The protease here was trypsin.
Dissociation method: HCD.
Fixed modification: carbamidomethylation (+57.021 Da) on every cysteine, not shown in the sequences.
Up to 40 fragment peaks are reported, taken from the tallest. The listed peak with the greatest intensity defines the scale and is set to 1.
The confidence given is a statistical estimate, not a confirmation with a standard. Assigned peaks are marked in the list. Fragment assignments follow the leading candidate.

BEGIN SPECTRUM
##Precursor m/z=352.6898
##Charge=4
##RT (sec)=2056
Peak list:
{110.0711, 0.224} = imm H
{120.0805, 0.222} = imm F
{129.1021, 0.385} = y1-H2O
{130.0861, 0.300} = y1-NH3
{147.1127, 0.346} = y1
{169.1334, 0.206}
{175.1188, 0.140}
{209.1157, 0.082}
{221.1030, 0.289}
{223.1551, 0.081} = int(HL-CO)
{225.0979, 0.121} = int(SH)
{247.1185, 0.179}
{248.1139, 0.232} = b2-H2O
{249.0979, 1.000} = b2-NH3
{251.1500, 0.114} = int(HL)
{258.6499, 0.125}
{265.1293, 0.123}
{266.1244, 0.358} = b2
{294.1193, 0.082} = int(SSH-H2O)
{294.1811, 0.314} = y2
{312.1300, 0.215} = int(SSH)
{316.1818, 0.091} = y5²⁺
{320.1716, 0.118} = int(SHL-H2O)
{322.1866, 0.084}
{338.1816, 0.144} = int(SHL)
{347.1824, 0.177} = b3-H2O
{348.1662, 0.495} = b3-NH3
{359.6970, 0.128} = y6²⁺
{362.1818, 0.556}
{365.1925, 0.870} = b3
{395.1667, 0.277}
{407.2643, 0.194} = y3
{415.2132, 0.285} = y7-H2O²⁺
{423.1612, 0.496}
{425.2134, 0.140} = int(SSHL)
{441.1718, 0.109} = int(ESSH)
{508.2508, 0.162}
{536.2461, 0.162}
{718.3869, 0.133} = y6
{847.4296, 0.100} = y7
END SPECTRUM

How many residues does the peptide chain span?
12 residues.

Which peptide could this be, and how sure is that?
{"QHVPVESSHLFK": 0.99}

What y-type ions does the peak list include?
y1, y2, y3, y5, y6 and y7.